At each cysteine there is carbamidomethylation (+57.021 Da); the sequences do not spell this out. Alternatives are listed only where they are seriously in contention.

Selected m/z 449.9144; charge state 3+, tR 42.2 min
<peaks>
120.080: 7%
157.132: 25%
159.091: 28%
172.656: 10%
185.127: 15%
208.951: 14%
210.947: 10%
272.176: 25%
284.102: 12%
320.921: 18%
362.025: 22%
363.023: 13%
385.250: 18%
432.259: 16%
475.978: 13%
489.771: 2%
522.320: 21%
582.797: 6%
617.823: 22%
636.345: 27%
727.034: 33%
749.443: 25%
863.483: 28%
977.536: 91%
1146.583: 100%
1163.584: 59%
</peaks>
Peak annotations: y2 at 272.176; y3 at 385.250; y4 at 522.320; y5 at 636.345; y6 at 749.443; y7 at 863.483; y8 at 977.536; y9 at 1163.584; y10^2 at 617.823; b2 at 185.127; y9-NH3 at 1146.583; a2 at 157.132; imm W at 159.091
Likeliest peptide: LAWNNINHLPR (99%)
Molecular formula: C61H94N20O15
Precursor error: +0.5 ppm

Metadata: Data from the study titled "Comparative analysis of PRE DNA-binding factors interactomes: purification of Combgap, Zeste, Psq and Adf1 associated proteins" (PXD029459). The origin of the sample is Drosophila melanogaster. Affinity purification coupled to mass spectrometry was used to identify proteins associated with four Polycomb Response Element DNA-binding factors (Combgap, Psq, Zeste and Adf1) in Drosophila. Nuclear extracts from S2 cells were immunoprecipitated with polyclonal antibodies against each factor or with non-immune rabbit IgG as a control, each in triplicate. The sample: strain: S2 cells; material: nuclear extract; extract: immunoprecipitation eluate. Digestion protease: trypsin. Analysis was carried out on Orbitrap Fusion Lumos.